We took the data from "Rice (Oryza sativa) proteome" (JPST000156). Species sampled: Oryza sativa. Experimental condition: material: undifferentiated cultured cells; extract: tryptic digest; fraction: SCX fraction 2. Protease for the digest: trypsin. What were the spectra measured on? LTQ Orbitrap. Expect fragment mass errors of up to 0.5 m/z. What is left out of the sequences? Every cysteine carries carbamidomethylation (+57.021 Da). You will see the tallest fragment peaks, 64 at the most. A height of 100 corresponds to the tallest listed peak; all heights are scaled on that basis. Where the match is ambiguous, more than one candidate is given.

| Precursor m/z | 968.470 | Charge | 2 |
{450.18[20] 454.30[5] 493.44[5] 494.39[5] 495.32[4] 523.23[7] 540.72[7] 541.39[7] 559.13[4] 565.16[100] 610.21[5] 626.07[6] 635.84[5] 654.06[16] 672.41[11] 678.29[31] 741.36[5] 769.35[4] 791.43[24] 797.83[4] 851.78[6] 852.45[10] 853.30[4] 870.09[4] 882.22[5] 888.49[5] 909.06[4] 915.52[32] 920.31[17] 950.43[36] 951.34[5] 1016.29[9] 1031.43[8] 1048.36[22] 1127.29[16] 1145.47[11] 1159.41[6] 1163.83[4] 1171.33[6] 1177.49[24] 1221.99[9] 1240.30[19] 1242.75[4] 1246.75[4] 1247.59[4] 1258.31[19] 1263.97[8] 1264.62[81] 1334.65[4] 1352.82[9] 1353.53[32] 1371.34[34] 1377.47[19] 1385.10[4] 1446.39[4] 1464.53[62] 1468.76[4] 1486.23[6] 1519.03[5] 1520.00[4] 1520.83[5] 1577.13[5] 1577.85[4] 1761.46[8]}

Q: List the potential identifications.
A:
* TGSLISLSEQELIDCDR (prob. 0.99)

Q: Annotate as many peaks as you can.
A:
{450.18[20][y3] 454.30[5][b5-H2O] 493.44[5][none] 494.39[5][none] 495.32[4][none] 523.23[7][none] 540.72[7][none] 541.39[7][b6-H2O] 559.13[4][b6] 565.16[100][y4] 610.21[5][none] 626.07[6][none] 635.84[5][none] 654.06[16][b7-H2O] 672.41[11][b7] 678.29[31][y5] 741.36[5][b8-H2O] 769.35[4][none] 791.43[24][y6] 797.83[4][none] 851.78[6][none] 852.45[10][none] 853.30[4][none] 870.09[4][none] 882.22[5][none] 888.49[5][b9] 909.06[4][none] 915.52[32][none] 920.31[17][y7] 950.43[36][none] 951.34[5][none] 1016.29[9][b10] 1031.43[8][y8-NH3] 1048.36[22][y8] 1127.29[16][b11-H2O] 1145.47[11][b11] 1159.41[6][y9-H2O] 1163.83[4][none] 1171.33[6][none] 1177.49[24][y9] 1221.99[9][none] 1240.30[19][none] 1242.75[4][none] 1246.75[4][none] 1247.59[4][none] 1258.31[19][b12] 1263.97[8][none] 1264.62[81][y10] 1334.65[4][none] 1352.82[9][none] 1353.53[32][b13-H2O] 1371.34[34][none] 1377.47[19][y11] 1385.10[4][none] 1446.39[4][none] 1464.53[62][y12] 1468.76[4][b14-H2O] 1486.23[6][none] 1519.03[5][none] 1520.00[4][none] 1520.83[5][none] 1577.13[5][none] 1577.85[4][y13] 1761.46[8][none]}

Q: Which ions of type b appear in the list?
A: b6, b7, b9, b10, b11 and b12.

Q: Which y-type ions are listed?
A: y3, y4, y5, y6, y7, y8, y9, y10, y11, y12 and y13.